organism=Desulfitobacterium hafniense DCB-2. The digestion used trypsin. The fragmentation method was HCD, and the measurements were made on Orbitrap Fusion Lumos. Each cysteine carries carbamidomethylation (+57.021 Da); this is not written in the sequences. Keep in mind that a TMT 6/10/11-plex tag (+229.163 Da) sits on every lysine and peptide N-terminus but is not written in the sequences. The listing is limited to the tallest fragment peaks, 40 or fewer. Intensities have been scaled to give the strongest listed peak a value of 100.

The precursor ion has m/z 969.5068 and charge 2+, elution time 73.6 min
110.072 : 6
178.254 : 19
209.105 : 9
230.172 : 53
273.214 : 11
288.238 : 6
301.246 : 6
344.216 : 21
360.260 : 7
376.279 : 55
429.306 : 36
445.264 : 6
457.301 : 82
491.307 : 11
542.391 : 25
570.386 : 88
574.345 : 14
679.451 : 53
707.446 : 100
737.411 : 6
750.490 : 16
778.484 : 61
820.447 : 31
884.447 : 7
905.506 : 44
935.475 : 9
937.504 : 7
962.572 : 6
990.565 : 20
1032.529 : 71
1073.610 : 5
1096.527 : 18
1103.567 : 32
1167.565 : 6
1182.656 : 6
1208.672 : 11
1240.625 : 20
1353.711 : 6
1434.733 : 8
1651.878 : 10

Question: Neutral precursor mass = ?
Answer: 1936.999 Da, calculated as (m/z − 1.00728) × 2.

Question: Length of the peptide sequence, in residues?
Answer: Residues: 13.

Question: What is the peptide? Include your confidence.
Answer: GGLLHAPDM(+15.99)YM(+15.99)DK
Probability correct: 99%

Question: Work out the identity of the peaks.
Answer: 707.45 -> b5+, 570.39 -> b4+, 457.30 -> b3+, 778.48 -> b6+, 376.28 -> y1+, 230.17 -> whole tag, 679.45 -> a5+, 429.31 -> a3+, 542.39 -> a4+, 344.22 -> b2+, 990.57 -> b8+, 1096.53 -> y7-CH4SO+, 750.49 -> a6+, 574.35 -> y3-CH4SO+, 491.31 -> y2+, 209.11 -> internal HA, 937.50 -> prec-CH4SO++, 884.45 -> y5-CH4SO+, 110.07 -> H immonium, 962.57 -> a8+, 1167.57 -> y8-CH4SO+, 737.41 -> y4-CH4SO+, 1073.61 -> b9-CH4SO+